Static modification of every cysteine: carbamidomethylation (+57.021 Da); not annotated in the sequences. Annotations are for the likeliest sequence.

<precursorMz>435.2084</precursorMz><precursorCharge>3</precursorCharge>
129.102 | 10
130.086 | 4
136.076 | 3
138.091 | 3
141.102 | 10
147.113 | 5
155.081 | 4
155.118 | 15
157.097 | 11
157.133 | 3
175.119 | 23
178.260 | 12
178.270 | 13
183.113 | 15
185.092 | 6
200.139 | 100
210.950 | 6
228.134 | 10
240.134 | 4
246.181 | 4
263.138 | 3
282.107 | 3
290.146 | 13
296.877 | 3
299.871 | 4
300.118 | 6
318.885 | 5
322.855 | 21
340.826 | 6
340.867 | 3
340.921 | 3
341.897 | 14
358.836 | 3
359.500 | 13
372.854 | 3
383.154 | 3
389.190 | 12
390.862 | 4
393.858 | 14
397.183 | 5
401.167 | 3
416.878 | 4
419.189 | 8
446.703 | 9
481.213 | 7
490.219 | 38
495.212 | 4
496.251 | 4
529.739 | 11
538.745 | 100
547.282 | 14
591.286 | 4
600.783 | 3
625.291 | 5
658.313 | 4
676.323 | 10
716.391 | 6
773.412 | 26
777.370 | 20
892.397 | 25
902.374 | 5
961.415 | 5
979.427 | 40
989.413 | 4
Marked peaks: 175.119 y1 +R; 290.146 y2 +D; 419.189 y3 +E; 547.282 y4 +K; 676.323 y5 +E; 777.370 y6 +T; 389.190 y6 2+; 892.397 y7 +D; 446.703 y7 2+; 979.427 y8 +S; 490.219 y8 2+; 538.745 y9 2+ +P; 359.500 y9 3+; 228.134 b2 +NL; 658.313 y5-H2O; 961.415 y8-H2O; 481.213 y8-H2O 2+; 529.739 y9-H2O 2+; 200.139 a2; 157.097 int PS-CO; 185.092 int PS; 282.107 int PSD-H2O; 300.118 int PSD; 401.167 int PSDT
ID: NLPSDTEKEDR (very strong, 99%)
Modifications: none; Theoretical neutral mass: 1302.6052 Da; Mass error: -1.4 ppm; Matched intensity: 64%; Cleavages seen: 9 of 10; Residues the ladder does not order: N1-L2

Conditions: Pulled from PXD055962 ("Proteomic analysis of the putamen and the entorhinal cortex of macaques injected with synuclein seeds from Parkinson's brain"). Recorded for this sample: organism: Papio (baboon). Enzymatic digestion was performed using trypsin. Fragmentation: HCD; instrument: Orbitrap Fusion Lumos.